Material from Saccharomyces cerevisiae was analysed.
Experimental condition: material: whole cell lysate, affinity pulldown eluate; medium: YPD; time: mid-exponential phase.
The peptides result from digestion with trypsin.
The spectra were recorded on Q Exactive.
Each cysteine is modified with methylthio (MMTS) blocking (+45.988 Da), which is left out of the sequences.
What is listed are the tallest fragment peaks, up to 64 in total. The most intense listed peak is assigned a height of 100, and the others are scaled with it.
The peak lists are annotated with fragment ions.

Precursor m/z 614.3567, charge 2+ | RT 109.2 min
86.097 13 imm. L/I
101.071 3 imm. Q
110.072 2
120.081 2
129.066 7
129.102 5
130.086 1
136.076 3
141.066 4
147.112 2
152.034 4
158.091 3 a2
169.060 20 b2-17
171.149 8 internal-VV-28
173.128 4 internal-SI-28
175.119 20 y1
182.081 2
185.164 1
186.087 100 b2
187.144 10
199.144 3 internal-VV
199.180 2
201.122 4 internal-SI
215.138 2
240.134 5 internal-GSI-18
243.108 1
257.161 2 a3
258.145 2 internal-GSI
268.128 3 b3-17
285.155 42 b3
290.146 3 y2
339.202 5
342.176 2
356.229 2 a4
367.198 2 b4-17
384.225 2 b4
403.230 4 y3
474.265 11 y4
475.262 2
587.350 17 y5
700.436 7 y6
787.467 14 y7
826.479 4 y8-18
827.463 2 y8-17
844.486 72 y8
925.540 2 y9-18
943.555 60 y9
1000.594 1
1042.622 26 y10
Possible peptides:
  GQVVGSIIALDR, probability 99%
Modified residues: none
Molecular formula: C53H94N16O17
Calculated monoisotopic mass: 1226.6983 Da
Precursor mass error: +0.5 ppm
Intensity explained: 88%
Bond coverage: 10 of 11
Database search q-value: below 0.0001
Order not shown by the fragments: G1-Q2